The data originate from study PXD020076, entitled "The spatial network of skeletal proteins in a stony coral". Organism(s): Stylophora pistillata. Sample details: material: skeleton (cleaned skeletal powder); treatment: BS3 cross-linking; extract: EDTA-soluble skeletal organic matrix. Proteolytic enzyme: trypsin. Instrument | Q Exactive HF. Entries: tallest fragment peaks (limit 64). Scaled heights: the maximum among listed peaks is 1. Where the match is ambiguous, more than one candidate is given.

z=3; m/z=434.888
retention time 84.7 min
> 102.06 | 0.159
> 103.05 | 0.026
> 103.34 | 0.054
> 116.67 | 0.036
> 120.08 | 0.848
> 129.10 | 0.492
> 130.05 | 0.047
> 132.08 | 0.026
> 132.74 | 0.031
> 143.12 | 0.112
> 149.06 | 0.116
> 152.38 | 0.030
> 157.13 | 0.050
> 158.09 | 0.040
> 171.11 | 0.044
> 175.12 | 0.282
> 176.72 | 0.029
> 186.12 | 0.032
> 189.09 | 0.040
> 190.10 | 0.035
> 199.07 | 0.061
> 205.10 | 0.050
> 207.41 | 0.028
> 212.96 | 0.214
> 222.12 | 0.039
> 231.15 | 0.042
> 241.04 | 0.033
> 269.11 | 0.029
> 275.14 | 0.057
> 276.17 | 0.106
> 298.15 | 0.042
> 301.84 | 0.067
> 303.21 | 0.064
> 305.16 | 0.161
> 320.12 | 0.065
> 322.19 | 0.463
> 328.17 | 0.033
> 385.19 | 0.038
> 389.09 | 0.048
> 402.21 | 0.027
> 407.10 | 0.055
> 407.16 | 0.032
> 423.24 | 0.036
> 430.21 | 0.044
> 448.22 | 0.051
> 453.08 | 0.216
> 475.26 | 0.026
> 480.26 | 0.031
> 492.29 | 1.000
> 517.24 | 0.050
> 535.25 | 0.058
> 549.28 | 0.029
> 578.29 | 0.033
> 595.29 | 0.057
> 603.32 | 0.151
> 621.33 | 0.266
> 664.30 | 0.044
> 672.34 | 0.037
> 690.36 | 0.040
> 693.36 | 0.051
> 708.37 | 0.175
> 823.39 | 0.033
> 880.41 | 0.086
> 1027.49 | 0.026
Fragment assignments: 102.06: imm(E); 120.08: imm(F); 143.12: internal-GL-CO; 158.09: y1-NH3+; 171.11: internal-GL; 175.12: y1+; 205.10: internal-FG; 276.17: b2+; 298.15: b5++; 305.16: y2-NH3+; 320.12: internal-FGN[+0.9840]; 322.19: y2+; 407.16: internal-FGN[+0.9840]S; 423.24: b3+; 448.22: internal-KFGN[+0.9840]; 475.26: y4-NH3+; 480.26: b4+; 492.29: y4+; 578.29: y10++; 595.29: b5+; 603.32: y5-H2O+; 621.33: y5+; 664.30: b6-H2O+; 690.36: y6-H2O+; 708.37: y6+; 823.39: y7+; 880.41: y8+; 1027.49: y9+
Putative IDs:
1) FKFGN[+0.9840]SEGLFR (high)
Mods: deamidation on N5
Calculated mass: 1301.6404 Da
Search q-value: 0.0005